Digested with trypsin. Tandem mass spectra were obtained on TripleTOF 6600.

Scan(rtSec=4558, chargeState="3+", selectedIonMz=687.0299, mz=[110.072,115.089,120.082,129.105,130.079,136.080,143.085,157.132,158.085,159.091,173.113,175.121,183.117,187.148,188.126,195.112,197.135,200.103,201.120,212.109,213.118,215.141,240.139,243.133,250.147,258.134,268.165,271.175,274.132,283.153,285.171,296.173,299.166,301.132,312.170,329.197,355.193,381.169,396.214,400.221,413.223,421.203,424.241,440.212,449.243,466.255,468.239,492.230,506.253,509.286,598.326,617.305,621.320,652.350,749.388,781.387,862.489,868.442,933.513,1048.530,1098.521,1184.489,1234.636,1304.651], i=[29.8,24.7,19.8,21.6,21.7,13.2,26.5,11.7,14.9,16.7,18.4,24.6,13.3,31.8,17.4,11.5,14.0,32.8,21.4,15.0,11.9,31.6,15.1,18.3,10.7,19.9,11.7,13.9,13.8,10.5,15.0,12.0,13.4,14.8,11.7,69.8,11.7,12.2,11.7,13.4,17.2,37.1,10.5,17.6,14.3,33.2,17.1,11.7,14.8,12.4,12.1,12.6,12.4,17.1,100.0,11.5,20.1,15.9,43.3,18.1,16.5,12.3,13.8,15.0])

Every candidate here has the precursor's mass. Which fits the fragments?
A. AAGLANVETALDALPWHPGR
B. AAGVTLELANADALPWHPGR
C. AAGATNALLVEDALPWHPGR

(B)

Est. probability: 99%
Identified fragments: {"110.072": "imm(H)", "115.089": "a2", "143.085": "b2", "159.091": "imm(W)", "175.121": "y1", "200.103": "b3", "271.175": "a4", "299.166": "b4", "312.170": "y3-NH3", "329.197": "y3", "400.221": "b5", "421.203": "internal-PWH", "466.255": "y4", "617.305": "y11++", "749.388": "y6", "862.489": "y7", "933.513": "y8", "1048.530": "y9", "1304.651": "y12"}